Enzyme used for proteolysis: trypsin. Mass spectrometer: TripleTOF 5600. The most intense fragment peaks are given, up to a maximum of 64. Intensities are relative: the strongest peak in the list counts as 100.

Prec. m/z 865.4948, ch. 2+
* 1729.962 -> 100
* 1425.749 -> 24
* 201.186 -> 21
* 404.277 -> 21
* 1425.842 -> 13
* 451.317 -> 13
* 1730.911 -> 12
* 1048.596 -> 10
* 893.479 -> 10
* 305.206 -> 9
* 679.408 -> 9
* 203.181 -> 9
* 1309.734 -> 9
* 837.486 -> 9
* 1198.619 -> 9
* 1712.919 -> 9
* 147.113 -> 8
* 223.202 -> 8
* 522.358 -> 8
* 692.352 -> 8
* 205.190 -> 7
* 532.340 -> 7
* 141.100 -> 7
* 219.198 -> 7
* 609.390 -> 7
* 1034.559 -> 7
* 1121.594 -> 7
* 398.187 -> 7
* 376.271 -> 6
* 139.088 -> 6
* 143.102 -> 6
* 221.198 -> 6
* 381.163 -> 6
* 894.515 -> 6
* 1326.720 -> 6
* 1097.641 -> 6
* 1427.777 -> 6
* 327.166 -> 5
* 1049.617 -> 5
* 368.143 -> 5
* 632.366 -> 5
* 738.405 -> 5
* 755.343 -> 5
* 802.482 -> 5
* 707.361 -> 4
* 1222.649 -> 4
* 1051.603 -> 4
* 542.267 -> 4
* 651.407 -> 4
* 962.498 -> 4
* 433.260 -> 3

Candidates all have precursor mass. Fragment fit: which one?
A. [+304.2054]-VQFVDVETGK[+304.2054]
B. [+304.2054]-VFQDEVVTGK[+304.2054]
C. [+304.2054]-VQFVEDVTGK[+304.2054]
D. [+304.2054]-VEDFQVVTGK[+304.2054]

Best fit: A
Matched b and y ions stand at 13 for A, 8 for B, 10 for C and 6 for D.

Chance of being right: 0.99
Fragment assignments:
305.206: tag ion
376.271: a1
404.277: b1
451.317: y1
532.340: b2
609.390: y3
651.407: a3
679.408: b3
738.405: y4
837.486: y5
893.479: b5
1034.559: y7-NH3
1051.603: y7
1121.594: b7
1198.619: y8
1222.649: b8
1309.734: y9-NH3
1326.720: y9
1729.962: prec